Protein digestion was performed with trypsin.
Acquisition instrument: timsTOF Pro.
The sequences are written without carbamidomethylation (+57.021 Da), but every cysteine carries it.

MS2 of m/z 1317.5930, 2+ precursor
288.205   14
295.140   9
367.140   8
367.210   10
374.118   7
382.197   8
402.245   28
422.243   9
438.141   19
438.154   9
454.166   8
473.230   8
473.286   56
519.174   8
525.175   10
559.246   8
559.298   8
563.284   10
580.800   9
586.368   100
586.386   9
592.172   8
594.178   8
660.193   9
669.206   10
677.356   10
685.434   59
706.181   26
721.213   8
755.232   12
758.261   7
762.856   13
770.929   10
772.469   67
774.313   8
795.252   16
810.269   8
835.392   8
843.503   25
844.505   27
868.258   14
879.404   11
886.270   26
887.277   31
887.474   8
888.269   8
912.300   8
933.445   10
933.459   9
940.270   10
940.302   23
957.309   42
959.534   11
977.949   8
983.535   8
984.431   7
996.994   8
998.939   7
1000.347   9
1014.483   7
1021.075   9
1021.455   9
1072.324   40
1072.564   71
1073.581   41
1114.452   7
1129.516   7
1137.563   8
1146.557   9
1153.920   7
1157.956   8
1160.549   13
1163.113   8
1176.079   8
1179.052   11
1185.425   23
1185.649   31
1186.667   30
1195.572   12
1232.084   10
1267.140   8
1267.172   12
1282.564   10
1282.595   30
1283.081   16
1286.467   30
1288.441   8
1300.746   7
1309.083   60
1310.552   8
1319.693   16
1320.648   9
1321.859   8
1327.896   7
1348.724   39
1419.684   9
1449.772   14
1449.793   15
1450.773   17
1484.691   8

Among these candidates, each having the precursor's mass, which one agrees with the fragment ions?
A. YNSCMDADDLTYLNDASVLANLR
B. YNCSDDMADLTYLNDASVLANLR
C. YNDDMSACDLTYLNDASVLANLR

B - YNCSDDMADLTYLNDASVLANLR.

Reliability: secure
Peak assignments: 288.205 y2; 402.245 y3; 438.141 b3; 473.286 y4; 525.175 b4; 586.368 y5; 685.434 y6; 755.232 b6; 772.469 y7; 843.503 y8; 868.258 b7-H2O; 886.270 b7; 940.270 b8-NH3; 957.309 b8; 1072.324 b9; 1072.564 y10; 1179.052 y21++; 1185.425 b10; 1185.649 y11; 1286.467 b11; 1309.083 precursor-NH3++; 1348.724 y12; 1449.772 y13; 1450.773 y13 isotope